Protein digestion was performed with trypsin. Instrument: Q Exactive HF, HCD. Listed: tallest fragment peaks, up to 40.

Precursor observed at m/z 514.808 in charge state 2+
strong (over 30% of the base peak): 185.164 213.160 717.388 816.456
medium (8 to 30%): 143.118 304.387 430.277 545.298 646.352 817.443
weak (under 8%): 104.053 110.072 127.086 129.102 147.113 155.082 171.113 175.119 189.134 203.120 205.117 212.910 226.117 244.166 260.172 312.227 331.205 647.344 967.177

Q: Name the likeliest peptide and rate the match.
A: VLVATDVVGR
Confidence in the match: secure, 99%

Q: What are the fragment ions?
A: 143.118 internal-VA-CO; 171.113 internal-VA; 175.119 y1; 185.164 a2; 213.160 b2; 312.227 b3; 331.205 y3; 430.277 y4; 545.298 y5; 646.352 y6; 717.388 y7; 816.456 y8

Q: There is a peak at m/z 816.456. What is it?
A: At m/z 816.456: y8, corresponding to the last 8 residues (VATDVVGR), charge 1+.

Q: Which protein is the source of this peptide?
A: RNA helicase (PCOR1329_LOCUS48654, A0ABN9UHU5, Prorocentrum cordatum), residues 441 to 450.